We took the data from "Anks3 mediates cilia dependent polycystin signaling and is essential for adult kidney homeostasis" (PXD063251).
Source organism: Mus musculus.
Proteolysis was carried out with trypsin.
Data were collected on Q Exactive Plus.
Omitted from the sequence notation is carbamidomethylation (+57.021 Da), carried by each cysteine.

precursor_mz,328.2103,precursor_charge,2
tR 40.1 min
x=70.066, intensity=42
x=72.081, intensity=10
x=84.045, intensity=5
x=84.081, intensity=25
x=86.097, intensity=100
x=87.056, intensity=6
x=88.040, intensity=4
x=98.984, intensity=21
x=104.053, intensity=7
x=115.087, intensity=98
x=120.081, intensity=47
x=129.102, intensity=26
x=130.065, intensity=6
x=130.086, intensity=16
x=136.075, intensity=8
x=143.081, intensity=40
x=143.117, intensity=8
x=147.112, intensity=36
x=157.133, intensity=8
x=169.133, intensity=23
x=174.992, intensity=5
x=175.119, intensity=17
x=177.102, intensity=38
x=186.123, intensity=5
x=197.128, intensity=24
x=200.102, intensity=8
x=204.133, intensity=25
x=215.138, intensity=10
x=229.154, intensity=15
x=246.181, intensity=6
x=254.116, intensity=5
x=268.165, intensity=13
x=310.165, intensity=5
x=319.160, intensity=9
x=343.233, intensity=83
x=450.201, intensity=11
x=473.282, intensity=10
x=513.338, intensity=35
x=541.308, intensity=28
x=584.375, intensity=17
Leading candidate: AAGLPVK
How sure: secure, 99%
Close rivals: none found
Theoretical neutral mass: 654.4065 Da
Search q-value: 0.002
Neutral mass: 654.406 Da
Stretches of unproven order: none
Fragment ions:
imm P 70.066
imm V 72.081
imm K-NH3 84.081
imm L/I 86.097
a2 115.087
y1-H2O 129.102
y1-NH3 130.086
b2 143.081
y1 147.112
int(PV-CO) 169.133
int(PV) 197.128
b3 200.102
y2-NH3 229.154
y2 246.181
int(GLP) 268.165
y3 343.233
y5 513.338
y6 584.375